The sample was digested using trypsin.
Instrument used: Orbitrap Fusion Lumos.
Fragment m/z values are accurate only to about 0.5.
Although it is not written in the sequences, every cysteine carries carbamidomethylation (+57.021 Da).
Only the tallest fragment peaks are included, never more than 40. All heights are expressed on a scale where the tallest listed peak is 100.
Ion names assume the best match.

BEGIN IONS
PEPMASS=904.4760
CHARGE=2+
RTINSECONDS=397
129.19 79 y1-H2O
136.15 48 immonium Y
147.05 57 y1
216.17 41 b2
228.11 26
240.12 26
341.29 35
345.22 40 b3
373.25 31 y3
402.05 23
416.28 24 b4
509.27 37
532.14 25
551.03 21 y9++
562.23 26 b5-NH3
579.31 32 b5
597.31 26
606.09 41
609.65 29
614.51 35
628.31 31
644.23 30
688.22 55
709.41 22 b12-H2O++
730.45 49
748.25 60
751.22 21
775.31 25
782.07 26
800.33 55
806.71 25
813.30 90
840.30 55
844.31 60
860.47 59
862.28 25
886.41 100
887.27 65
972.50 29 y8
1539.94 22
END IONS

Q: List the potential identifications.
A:
1) SKEAYEKDEQINLLK, high